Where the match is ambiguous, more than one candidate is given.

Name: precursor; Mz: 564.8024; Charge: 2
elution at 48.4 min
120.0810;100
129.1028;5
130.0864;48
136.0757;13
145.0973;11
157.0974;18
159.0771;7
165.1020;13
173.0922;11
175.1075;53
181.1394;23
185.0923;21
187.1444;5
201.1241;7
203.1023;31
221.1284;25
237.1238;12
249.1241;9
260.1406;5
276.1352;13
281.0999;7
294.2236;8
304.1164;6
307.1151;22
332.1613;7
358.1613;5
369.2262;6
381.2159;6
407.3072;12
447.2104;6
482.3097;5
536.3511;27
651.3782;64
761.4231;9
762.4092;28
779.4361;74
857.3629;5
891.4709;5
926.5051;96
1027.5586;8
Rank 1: TTFQDELIR[Label:13C(6)] - very high
Elemental formula: C43[13C]6H79N13O17; Error: -1.4 ppm; Intensity explained: 74%; Bond coverage: 8 of 8; Organism: Homo sapiens
Fragment ions: 120.0810 = F immonium, 175.1075 = a2, 181.1394 = y1, 185.0923 = b2-H2O, 203.1023 = b2, 221.1284 = int. TF-CO, 249.1241 = int. TF, 276.1352 = int. FQ, 294.2236 = y2, 332.1613 = b3-H2O, 358.1613 = int. DEL, 381.2159 = y6-H2O++, 407.3072 = y3, 536.3511 = y4, 651.3782 = y5, 761.4231 = y6-H2O, 762.4092 = y6-NH3, 779.4361 = y6, 926.5051 = y7, 1027.5586 = y8

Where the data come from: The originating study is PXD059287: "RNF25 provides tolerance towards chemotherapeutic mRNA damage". Biological source: Homo sapiens. Sample conditions: strain: HAP1; material: cells; dose: 5 µM; time: 4 hours; extract: diGly (ubiquitin remnant) peptide enrichment. Digestion enzyme: trypsin. Mass spectrometer: Q Exactive Plus. Fragmentation method: HCD.